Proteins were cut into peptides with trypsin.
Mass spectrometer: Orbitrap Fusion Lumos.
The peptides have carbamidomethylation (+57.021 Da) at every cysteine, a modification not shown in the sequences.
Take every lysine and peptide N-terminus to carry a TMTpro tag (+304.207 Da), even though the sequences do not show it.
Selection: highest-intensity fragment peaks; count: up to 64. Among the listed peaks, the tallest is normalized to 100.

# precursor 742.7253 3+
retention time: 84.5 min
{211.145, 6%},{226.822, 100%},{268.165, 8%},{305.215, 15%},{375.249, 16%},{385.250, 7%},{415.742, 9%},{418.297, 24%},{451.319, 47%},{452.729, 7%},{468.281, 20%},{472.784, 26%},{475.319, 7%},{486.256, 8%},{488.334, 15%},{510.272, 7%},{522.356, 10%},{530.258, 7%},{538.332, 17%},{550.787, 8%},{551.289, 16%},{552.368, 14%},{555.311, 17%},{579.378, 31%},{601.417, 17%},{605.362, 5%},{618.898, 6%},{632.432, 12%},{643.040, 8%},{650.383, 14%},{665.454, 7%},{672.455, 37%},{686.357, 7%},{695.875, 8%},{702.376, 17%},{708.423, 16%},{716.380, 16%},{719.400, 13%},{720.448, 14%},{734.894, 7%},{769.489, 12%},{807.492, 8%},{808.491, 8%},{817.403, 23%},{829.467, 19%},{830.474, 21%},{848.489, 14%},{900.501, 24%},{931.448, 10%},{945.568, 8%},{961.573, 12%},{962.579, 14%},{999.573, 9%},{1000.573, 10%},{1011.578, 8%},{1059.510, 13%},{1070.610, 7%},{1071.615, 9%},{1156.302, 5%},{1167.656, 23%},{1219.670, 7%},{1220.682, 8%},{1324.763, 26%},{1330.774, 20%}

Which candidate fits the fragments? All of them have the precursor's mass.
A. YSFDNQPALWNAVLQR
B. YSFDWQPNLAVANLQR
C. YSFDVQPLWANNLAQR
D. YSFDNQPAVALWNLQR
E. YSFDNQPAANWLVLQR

D, that is, YSFDNQPAVALWNLQR.

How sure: 0.99
Fragment matches:
m/z 716.380: y5
m/z 829.467: y6
m/z 900.501: y7
m/z 999.573: y8
m/z 1070.610: y9
m/z 1167.656: y10
m/z 468.281: b1
m/z 555.311: b2
m/z 702.376: b3
m/z 817.403: b4
m/z 931.448: b5
m/z 1059.510: b6
m/z 268.165: int(PAV)
m/z 305.215: cleaved tag
m/z 1000.573: y8 iso1
m/z 1071.615: y9 iso1